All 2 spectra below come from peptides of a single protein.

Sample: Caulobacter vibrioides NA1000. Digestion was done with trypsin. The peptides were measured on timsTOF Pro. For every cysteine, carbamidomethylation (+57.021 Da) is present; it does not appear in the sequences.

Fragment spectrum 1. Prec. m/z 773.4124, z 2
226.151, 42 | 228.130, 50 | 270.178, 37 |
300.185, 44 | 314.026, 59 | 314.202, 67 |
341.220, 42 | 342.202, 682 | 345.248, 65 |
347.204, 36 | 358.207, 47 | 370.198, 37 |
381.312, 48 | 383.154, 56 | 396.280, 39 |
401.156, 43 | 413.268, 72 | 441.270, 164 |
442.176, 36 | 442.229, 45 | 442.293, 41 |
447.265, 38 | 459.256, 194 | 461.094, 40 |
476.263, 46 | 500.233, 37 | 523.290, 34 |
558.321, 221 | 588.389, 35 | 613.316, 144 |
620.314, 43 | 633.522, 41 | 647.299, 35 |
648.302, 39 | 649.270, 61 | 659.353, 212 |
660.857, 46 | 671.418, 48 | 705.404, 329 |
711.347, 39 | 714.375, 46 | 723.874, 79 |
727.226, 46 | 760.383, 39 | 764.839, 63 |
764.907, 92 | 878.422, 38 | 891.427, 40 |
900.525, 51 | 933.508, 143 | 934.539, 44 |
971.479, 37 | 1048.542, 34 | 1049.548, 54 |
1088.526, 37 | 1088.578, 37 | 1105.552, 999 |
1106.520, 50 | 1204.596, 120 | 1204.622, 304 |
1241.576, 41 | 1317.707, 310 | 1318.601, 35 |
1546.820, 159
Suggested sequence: VQ[Deamidated]LVGDDLFVTNPK (0.98)
Fragment ions: {"314.20": "a3", "342.20": "b3", "358.21": "y3", "441.27": "b4", "442.23": "y4-NH3", "459.26": "y4", "558.32": "y5", "613.32": "b6", "659.35": "y12^2", "705.40": "y6", "723.87": "y13^2", "764.91": "precursor-NH3^2", "933.51": "y8", "971.48": "b9-NH3", "1048.54": "y9", "1088.53": "y10-NH3", "1105.55": "y10", "1204.62": "y11", "1317.71": "y12"}

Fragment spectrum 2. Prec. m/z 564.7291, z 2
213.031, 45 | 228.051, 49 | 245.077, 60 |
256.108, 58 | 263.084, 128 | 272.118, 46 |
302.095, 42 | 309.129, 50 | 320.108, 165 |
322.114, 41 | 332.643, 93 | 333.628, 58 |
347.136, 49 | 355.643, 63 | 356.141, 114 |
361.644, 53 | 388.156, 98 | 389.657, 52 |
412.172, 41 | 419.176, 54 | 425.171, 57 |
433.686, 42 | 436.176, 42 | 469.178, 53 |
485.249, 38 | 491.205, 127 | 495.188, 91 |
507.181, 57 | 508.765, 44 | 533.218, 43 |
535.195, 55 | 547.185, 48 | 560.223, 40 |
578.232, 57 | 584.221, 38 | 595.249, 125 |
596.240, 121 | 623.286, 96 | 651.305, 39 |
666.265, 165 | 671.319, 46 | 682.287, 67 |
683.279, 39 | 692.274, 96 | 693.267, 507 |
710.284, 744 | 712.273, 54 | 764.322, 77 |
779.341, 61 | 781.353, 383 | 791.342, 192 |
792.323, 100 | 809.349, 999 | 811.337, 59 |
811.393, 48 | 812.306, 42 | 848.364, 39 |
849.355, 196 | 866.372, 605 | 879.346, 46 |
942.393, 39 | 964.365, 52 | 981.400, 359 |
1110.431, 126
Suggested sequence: DAGHNTNVGDE (0.99)
Fragment ions: {"245.08": "y2-H2O", "263.08": "y2", "302.10": "y3-H2O", "309.13": "int(GHN)", "320.11": "y3", "347.14": "b7-NH3^2", "355.64": "b7^2", "419.18": "y4", "425.17": "b9-NH3^2", "433.69": "b9^2", "491.21": "b10^2", "495.19": "b5", "533.22": "y5", "578.23": "b6-H2O", "596.24": "b6", "682.29": "a7", "692.27": "b7-H2O", "710.28": "b7", "781.35": "a8", "791.34": "b8-H2O", "792.32": "b8-NH3", "809.35": "b8", "848.36": "b9-H2O", "849.36": "b9-NH3", "866.37": "b9", "942.39": "y9", "964.37": "b10-NH3", "981.40": "b10"}

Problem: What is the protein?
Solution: Enolase (eno, B8GW68).

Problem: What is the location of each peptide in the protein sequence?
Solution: DAGHNTNVGDE (195-205), VQLVGDDLFVTNPK (307-320).

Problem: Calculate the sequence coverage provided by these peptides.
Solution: Of 426 residues, they cover 25 (6%).